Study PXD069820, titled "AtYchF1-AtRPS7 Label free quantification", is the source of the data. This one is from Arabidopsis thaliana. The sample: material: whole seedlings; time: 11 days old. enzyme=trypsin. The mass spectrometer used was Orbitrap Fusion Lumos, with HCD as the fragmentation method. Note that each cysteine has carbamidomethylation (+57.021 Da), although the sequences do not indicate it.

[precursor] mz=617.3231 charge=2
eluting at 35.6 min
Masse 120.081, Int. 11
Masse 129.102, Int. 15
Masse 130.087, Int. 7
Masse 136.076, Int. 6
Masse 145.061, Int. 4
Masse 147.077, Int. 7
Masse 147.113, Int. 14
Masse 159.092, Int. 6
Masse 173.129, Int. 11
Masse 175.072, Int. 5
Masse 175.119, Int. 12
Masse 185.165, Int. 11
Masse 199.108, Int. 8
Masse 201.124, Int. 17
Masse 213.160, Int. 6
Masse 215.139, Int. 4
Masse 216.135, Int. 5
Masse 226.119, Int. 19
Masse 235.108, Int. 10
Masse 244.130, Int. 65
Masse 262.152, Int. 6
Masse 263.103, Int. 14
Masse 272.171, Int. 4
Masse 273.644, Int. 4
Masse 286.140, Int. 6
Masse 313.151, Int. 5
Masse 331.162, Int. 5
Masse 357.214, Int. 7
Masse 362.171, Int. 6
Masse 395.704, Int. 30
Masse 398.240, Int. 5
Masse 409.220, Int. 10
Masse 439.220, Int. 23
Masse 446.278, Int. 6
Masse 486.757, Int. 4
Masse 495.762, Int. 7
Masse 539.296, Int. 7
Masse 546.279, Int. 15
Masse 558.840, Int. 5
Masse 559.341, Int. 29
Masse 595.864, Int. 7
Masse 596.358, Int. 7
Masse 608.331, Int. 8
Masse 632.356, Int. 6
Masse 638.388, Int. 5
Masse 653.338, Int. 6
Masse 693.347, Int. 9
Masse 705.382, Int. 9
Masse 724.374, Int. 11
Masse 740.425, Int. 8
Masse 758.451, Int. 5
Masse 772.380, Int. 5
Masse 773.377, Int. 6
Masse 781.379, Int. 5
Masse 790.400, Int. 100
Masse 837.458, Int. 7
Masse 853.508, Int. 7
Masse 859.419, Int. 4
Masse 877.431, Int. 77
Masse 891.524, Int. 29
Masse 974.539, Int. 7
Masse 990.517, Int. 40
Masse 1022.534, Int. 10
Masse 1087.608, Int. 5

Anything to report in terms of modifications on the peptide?
Nope.

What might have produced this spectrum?
SGVLSPFHFSR
Estimated probability: 99%
Close rivals: none close

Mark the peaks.
120.081 → Imm-F
145.061 → b2
173.129 → int(LS-CO)
175.119 → y1
185.165 → int(VL-CO)
201.124 → int(LS)
213.160 → int(VL)
216.135 → a3
226.119 → b3-H2O
235.108 → int(FS)
244.130 → b3
262.152 → y2
357.214 → b4
395.704 → y6^2
409.220 → y3
439.220 → y7^2
486.757 → b9^2
495.762 → y8^2
546.279 → y4
693.347 → y5
773.377 → y6-NH3
790.400 → y6
859.419 → y7-H2O
877.431 → y7
990.517 → y8

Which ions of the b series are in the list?
b2, b3, b4 and b9.

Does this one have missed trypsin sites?
No, none.